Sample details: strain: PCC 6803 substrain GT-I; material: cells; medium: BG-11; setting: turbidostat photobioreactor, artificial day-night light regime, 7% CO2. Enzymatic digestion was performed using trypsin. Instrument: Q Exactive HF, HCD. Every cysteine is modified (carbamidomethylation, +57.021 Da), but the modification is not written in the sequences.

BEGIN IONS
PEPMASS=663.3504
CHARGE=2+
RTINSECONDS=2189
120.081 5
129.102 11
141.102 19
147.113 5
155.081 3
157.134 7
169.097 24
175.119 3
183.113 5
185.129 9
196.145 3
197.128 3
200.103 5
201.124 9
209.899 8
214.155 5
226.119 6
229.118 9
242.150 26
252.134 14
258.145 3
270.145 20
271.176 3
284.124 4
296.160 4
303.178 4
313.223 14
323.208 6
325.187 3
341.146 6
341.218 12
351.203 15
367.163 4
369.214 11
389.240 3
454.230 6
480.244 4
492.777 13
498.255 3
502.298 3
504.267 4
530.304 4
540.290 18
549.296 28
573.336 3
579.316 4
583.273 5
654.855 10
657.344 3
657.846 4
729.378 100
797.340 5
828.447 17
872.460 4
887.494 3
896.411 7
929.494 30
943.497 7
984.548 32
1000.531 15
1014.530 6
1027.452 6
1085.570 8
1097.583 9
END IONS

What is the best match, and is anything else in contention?
LDPATVPQDIEK [very strong, 99%]

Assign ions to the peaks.
129.102 is y1-H2O, 141.102 is int. PA-CO, 147.113 is y1, 169.097 is int. PA, 197.128 is int. VP, 201.124 is a2, 226.119 is int. PQ, 229.118 is b2, 252.134 is int. PAT-H2O, 258.145 is y2-H2O, 270.145 is int. PAT, 284.124 is int. DPA, 325.187 is int. VPQ, 341.146 is int. PQD, 369.214 is int. PATV, 389.240 is y3, 454.230 is int. PQDI, 480.244 is b5-H2O, 498.255 is b5, 504.267 is y4, 540.290 is y10-H2O++, 549.296 is y10++, 579.316 is b6-H2O, 583.273 is int. PQDIE, 729.378 is y6, 828.447 is y7, 929.494 is y8, 1000.531 is y9, 1097.583 is y10

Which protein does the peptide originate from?
Transaldolase (tal, P72797), residues 266 to 277.

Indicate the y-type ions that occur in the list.
y1, y3, y4, y6, y7, y8, y9 and y10.

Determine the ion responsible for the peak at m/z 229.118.
The identity of the m/z 229.118 peak is b2: the first 2 residues (LD), charge 1+.

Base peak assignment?
The ion at m/z 729.378 is y6, corresponding to the last 6 residues (PQDIEK), charge 1+.